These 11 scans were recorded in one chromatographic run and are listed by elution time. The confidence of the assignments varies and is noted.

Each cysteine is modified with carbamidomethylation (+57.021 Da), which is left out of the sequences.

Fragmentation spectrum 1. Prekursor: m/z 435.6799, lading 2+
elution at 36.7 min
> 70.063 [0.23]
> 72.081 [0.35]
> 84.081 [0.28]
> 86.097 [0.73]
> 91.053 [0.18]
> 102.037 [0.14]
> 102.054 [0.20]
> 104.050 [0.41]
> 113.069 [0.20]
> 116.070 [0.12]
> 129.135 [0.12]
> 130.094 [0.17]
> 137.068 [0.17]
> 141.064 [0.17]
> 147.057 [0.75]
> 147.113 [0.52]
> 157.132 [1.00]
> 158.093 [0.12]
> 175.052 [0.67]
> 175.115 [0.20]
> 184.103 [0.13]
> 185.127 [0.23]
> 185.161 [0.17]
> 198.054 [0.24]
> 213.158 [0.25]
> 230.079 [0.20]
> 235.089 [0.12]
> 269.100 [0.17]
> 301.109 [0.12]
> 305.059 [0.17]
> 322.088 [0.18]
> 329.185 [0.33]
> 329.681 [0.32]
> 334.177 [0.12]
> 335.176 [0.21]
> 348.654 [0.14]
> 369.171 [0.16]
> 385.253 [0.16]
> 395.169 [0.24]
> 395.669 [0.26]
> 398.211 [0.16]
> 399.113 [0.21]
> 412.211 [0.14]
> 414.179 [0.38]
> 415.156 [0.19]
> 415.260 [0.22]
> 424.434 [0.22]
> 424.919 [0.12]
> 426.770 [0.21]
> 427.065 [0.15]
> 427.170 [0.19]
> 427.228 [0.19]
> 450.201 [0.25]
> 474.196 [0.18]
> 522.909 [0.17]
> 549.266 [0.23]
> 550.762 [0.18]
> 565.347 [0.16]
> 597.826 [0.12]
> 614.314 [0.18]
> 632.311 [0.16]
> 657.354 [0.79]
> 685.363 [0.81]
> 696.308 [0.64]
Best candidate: (carb)-MM(ox)VDGMK (0.90)
Peak assignments: 147.11 (y_1 +K), 335.18 (y_3 +GM), 450.20 (y_4 +D), 549.27 (y_5 +V), 696.31 (y_6 +M(ox)), 348.65 (y_6(2+)), 175.05 (b_1 +(carb)-M), 322.09 (b_2 +M(ox)), 147.06 (a_1), 427.17 (precursor-NH3(2+)), 72.08 (immonium V), 84.08 (immonium K-NH3), 104.05 (immonium M)

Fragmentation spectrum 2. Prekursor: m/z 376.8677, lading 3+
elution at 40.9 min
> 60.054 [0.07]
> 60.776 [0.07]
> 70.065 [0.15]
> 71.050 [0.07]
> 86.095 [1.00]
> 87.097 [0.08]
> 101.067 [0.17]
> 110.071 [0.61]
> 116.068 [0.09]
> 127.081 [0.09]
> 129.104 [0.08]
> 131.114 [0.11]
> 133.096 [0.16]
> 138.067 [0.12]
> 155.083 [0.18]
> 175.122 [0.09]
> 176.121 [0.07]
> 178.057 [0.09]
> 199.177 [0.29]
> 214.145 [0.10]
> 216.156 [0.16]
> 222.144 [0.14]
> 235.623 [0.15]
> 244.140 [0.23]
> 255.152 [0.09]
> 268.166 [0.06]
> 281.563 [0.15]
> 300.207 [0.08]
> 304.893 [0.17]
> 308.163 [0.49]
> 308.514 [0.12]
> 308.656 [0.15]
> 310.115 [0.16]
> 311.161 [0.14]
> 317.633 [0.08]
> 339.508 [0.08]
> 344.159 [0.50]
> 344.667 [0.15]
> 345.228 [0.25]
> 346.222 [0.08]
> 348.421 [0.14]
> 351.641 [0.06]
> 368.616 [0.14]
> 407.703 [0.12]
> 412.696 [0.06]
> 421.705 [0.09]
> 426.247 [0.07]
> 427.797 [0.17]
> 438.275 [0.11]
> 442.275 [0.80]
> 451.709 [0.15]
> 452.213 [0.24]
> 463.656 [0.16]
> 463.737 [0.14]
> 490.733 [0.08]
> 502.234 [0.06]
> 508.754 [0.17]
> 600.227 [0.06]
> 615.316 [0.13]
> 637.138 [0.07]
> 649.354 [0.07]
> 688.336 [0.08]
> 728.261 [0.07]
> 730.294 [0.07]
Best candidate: LIIHGDPGIR, carrying a calcium ion in place of two protons (+37.947 Da) at an undetermined site (0.40); none of these (0.60)
Peak assignments: 442.28 (y_4), 451.71 (y_8(2+)), 344.16 (b_6(2+)), 317.63 (y_6-H2O(2+)), 199.18 (a_2), 268.17 (int PGI), 70.07 (immonium P), 86.10 (immonium L/I), 110.07 (immonium H), 87.10 (immonium L/I isotope)

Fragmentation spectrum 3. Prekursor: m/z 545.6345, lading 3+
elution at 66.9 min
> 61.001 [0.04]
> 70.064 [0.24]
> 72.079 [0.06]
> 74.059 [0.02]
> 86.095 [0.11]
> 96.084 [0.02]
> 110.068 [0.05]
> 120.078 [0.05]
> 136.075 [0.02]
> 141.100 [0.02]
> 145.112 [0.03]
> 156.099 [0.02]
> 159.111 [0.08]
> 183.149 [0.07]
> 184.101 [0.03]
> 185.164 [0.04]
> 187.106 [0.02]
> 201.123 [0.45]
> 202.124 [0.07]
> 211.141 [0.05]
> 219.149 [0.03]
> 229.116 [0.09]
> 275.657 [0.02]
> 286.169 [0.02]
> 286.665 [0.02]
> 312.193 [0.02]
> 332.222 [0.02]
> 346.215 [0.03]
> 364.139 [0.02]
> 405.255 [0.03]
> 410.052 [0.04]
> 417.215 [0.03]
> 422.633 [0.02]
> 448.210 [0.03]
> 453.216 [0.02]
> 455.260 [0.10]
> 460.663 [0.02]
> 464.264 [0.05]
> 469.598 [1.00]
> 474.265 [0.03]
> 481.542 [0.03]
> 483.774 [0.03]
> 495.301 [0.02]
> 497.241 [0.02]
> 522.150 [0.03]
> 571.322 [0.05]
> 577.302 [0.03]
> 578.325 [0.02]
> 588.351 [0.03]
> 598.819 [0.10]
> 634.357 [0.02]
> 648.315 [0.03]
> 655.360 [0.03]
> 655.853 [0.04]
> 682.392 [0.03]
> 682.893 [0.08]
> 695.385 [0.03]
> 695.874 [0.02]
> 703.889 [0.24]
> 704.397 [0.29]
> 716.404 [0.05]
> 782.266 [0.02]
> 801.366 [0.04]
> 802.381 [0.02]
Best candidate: DIPLTEHIQELK(carb)R (0.90)
Peak assignments: 346.22 (y_2 +K(carb)R), 588.35 (y_4 +EL), 716.40 (y_5 +Q), 483.77 (y_7(2+) +HI), 598.82 (y_9(2+) +TE), 655.36 (y_10(2+) +L), 703.89 (y_11(2+) +P), 229.12 (b_2 +DI), 571.32 (y_4-NH3), 695.39 (y_11-NH3(2+)), 201.12 (a_2), 70.06 (immonium P), 74.06 (immonium T), 86.10 (immonium L/I), 110.07 (immonium H), 704.40 (y_11(2+) isotope)

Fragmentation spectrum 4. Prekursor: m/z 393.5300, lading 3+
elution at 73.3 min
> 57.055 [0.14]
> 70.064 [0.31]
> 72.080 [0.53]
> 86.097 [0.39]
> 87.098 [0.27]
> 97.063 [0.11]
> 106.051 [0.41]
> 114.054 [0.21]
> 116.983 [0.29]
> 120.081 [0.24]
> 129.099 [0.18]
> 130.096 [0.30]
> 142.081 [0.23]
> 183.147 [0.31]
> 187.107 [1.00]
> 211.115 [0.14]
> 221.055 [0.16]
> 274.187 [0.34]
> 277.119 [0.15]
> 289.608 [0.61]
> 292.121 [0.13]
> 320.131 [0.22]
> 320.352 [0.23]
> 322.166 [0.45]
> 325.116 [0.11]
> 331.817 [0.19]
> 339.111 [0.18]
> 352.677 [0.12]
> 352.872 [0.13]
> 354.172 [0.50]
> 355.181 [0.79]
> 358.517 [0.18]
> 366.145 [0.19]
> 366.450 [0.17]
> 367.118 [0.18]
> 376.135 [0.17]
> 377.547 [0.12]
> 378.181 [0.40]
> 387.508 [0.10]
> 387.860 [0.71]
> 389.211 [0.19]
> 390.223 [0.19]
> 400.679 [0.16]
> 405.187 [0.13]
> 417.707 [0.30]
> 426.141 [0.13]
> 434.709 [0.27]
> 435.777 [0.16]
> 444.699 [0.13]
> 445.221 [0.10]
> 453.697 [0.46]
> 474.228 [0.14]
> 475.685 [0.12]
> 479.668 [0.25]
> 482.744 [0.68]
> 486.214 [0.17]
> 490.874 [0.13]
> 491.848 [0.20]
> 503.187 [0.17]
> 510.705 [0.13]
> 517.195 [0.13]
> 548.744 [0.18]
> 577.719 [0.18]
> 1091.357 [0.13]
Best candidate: no reliable match

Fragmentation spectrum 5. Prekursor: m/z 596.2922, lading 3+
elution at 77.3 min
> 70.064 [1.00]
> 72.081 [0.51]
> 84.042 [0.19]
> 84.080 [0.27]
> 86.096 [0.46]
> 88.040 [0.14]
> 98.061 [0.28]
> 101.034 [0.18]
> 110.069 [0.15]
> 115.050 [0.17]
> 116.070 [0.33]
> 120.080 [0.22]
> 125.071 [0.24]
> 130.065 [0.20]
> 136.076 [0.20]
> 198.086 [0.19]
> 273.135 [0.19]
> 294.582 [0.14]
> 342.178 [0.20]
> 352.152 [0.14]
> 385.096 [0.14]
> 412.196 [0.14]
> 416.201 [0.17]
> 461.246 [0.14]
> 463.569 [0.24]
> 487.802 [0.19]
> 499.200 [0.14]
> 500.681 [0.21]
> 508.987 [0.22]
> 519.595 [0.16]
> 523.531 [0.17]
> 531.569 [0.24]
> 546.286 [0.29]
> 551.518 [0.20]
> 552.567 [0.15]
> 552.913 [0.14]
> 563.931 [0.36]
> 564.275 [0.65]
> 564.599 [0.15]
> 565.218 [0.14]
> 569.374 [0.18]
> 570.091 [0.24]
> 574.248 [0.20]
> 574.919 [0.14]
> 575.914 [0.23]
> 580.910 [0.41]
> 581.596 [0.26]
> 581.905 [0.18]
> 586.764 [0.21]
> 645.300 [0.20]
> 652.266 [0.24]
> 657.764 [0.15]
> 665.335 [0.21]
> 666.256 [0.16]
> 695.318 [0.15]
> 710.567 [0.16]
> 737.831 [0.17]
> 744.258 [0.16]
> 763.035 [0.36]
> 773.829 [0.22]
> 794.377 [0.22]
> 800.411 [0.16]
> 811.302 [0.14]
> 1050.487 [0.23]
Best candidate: PPWQEVGFYHEELR (0.25); none of these (0.75)
Peak assignments: 546.29 (y_4), 342.18 (y_5(2+) +H), 1050.49 (y_8 +GFY), 794.38 (b_7), 665.34 (y_5-H2O), 695.32 (y_11-NH3(2+)), 412.20 (int PWQ), 70.06 (immonium P), 72.08 (immonium V), 86.10 (immonium L/I), 110.07 (immonium H), 120.08 (immonium F), 136.08 (immonium Y)

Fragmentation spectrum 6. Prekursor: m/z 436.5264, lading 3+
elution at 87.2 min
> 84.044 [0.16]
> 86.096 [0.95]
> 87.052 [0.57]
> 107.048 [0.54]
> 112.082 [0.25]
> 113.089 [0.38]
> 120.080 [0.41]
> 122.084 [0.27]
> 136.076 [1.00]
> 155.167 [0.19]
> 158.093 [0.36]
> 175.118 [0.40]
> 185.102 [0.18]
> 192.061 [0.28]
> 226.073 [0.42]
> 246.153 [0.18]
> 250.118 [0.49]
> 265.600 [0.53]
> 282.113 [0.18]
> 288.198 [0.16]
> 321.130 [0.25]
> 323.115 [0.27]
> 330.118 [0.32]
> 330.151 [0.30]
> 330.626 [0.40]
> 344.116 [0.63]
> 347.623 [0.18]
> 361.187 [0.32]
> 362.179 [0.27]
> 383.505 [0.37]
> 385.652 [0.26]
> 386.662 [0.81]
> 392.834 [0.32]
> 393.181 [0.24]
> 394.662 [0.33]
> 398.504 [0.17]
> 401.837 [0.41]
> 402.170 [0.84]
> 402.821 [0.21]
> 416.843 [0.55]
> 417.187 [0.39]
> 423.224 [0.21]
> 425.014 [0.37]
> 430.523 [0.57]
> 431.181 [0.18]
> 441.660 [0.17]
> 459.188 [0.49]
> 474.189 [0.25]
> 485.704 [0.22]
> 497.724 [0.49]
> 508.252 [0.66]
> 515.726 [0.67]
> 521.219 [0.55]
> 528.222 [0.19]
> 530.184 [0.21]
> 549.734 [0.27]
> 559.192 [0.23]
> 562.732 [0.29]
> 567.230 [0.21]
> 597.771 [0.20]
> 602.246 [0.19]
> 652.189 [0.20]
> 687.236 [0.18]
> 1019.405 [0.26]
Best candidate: NYLEELFGER + a calcium ion in place of two protons (+37.947 Da) (site open) (0.90)
Peak assignments: 175.12 (y_1 +R), 361.19 (y_3 +GE), 508.25 (y_4 +F), 394.66 (y_6(2+) +E(ca)L), 459.19 (y_7(2+) +E), 515.73 (y_8(2+) +L), 687.24 (b_5), 158.09 (y_1-NH3), 250.12 (a_2), 430.52 (precursor-H2O(3+)), 84.04 (immonium E-H2O), 86.10 (immonium L/I), 120.08 (immonium F), 136.08 (immonium Y)

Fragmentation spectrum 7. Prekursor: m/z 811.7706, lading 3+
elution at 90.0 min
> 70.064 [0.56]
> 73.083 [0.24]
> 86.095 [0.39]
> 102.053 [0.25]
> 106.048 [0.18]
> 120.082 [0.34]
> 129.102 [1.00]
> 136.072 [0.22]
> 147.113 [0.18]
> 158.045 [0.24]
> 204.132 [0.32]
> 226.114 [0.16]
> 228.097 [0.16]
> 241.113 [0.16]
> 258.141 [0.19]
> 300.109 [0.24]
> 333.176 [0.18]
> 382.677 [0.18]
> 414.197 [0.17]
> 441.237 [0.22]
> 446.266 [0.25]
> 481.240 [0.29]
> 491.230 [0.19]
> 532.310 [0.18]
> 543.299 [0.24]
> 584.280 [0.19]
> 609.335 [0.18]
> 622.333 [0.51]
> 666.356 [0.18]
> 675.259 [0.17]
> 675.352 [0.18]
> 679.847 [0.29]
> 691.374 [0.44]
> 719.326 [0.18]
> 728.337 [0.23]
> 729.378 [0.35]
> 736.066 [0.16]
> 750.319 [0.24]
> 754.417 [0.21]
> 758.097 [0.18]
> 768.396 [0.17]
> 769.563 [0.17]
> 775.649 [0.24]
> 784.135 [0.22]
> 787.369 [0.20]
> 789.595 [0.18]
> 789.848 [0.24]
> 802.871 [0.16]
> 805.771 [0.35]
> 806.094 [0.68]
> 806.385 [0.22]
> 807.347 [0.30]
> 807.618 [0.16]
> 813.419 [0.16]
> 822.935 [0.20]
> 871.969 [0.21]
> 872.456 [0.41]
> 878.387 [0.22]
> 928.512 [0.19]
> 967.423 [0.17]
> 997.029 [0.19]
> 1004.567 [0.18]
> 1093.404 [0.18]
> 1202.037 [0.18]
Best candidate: PETIHIVTLADTGVEKPADLEGK (0.99)
Peak assignments: 147.11 (y_1 +K), 204.13 (y_2 +G), 333.18 (y_3 +E), 446.27 (y_4 +L), 729.38 (y_7 +PAD), 543.30 (y_10(2+) +VEK), 622.33 (y_12(2+) +TG), 679.85 (y_13(2+) +D), 871.97 (y_17(2+)), 928.51 (y_18(2+) +I), 997.03 (y_19(2+) +H), 441.24 (b_4), 691.37 (b_6 +HI), 1004.57 (b_9 +VTL), 129.10 (y_1-H2O), 813.42 (y_16-H2O(2+)), 805.77 (precursor-H2O(3+)), 806.09 (precursor-NH3(3+)), 481.24 (int ETIH), 70.06 (immonium P), 86.10 (immonium L/I)

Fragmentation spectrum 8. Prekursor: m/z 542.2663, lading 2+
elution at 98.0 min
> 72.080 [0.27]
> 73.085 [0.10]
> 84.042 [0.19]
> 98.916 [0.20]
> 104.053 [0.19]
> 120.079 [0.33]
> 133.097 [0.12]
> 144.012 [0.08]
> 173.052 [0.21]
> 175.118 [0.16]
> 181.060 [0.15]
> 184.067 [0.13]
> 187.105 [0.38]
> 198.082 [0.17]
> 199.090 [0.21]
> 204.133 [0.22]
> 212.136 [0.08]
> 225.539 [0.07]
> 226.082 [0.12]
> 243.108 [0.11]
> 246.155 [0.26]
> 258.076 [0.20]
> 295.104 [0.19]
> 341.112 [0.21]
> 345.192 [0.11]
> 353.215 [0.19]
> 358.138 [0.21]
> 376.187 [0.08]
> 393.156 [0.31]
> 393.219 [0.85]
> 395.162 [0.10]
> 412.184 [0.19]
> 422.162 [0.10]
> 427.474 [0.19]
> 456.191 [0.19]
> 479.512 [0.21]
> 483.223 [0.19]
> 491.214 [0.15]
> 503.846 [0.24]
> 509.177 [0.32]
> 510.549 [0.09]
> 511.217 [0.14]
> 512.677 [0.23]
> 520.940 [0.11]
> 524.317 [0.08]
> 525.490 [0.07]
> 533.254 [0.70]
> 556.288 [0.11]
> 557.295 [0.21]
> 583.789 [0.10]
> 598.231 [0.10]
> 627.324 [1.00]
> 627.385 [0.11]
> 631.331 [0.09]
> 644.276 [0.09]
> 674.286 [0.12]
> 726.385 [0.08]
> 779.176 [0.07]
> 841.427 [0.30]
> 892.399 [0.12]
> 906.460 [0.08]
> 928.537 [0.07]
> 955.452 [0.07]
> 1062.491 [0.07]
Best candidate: QNDVAYFAR (0.99)
Peak assignments: 175.12 (y_1 +R), 246.16 (y_2 +A), 393.22 (y_3 +F), 556.29 (y_4 +Y), 627.32 (y_5 +A), 726.39 (y_6 +V), 841.43 (y_7 +D), 955.45 (y_8 +N), 243.11 (b_2 +QN), 358.14 (b_3 +D), 226.08 (b_2-NH3), 341.11 (b_3-NH3), 511.22 (b_5-NH3), 674.29 (b_6-NH3), 892.40 (b_8-NH3), 533.25 (precursor-H2O(2+)), 72.08 (immonium V), 120.08 (immonium F)

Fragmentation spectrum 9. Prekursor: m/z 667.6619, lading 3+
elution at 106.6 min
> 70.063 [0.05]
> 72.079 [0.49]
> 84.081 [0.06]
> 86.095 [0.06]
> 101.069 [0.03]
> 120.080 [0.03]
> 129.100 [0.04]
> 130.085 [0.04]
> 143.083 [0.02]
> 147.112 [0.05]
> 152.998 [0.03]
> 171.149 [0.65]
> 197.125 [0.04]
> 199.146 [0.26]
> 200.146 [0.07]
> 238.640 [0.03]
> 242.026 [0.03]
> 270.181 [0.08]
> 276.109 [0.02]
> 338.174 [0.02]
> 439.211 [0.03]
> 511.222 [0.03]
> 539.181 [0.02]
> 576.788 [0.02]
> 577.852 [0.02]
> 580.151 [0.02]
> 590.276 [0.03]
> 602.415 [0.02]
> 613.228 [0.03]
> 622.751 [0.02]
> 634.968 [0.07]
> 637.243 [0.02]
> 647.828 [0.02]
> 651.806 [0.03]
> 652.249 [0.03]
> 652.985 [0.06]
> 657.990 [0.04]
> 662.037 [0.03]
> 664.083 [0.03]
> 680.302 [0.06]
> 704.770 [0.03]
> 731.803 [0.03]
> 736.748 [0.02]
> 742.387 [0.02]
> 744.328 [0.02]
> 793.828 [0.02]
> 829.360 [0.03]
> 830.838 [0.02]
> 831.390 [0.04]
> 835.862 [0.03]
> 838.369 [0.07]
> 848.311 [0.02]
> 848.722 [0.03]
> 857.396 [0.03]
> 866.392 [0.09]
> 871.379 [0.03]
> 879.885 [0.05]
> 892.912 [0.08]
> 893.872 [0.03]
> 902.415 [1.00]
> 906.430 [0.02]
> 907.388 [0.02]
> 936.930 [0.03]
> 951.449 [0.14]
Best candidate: none found

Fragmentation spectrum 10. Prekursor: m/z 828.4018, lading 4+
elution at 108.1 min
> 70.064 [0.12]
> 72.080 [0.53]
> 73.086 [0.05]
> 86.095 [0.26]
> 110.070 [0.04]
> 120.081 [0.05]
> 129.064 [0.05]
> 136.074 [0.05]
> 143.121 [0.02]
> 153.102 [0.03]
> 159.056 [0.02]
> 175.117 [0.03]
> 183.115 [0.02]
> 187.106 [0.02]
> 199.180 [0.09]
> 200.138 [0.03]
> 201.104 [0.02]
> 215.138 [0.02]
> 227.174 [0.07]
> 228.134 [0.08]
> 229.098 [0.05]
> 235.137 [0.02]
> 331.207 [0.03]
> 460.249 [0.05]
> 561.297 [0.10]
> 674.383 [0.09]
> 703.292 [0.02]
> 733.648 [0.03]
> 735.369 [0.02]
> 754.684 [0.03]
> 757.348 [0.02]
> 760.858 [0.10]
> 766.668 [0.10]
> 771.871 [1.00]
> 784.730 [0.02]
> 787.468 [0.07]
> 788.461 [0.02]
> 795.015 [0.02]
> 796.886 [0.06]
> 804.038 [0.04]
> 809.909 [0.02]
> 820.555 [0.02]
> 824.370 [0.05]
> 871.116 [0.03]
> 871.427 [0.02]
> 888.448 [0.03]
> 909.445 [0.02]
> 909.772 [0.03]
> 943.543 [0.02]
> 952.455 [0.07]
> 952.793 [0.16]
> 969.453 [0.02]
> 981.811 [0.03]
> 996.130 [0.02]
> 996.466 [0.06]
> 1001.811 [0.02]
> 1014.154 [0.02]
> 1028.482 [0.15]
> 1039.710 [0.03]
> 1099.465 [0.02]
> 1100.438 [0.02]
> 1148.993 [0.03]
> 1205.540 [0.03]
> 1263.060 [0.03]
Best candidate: unknown

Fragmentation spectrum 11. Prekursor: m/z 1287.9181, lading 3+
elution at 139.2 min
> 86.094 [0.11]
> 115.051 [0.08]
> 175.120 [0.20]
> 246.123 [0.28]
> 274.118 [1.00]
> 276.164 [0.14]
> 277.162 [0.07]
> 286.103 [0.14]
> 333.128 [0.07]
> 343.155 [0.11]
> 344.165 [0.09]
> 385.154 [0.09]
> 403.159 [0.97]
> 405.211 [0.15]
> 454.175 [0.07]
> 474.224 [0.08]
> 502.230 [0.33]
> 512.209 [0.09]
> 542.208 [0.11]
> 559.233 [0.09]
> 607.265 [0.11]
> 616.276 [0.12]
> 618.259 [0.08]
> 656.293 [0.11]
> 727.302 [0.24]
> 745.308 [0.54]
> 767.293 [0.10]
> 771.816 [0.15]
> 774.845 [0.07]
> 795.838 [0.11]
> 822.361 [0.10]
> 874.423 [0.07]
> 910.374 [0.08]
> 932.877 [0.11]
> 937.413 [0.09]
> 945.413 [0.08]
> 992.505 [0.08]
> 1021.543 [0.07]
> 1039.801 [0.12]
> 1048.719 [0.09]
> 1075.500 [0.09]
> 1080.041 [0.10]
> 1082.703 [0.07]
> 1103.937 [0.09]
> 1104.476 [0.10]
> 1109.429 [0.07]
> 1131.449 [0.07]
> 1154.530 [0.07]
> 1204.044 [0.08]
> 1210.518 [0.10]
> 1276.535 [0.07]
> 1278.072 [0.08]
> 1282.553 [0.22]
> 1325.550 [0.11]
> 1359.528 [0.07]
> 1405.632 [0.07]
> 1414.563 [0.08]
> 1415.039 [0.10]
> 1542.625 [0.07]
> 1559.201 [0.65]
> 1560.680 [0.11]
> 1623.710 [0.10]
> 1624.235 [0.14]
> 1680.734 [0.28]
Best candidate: SWEVNEPEELETVLETLEGIQDEFNSSQSDETR plus a sodium ion in place of a proton (+21.982 Da), site not determined (0.40); none of these (0.60)
Peak assignments: 175.12 (y_1 +R), 276.16 (y_2 +T), 405.21 (y_3 +E), 607.27 (y_5 +SD), 822.36 (y_7 +SQ), 1414.56 (y_12), 1542.63 (y_13 +Q), 771.82 (y_13(2+)), 1559.20 (y_27(2+)), 1623.71 (y_28(2+) +E), 1680.73 (y_29(2+) +N), 274.12 (b_2 +SW), 403.16 (b_3 +E), 502.23 (b_4 +V), 616.28 (b_5 +N), 745.31 (b_6 +E), 385.15 (b_3-H2O), 727.30 (b_6-H2O), 246.12 (a_2), 86.09 (immonium L/I)

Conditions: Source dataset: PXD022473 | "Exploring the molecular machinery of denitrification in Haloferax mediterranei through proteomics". Sample from Haloferax mediterranei ATCC 33500. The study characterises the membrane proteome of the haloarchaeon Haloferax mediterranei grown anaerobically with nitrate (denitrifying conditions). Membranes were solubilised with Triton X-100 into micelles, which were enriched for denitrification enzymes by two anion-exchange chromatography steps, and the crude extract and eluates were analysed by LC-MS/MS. The sample: strain: R-4 (ATCC 33500); material: membrane fraction (detergent micelles); genotype: wild type; treatment: anaerobic with 50 mM nitrate (denitrifying); time: 6 days anaerobic incubation; medium: 20% salt water with 0.5% yeast extract; extract: Triton X-100 solubilised membrane proteins; method: reversed-phase peptide LC, positive ESI QTOF, Auto MS/MS. Protein cleavage by trypsin. The method of fragmentation was CID.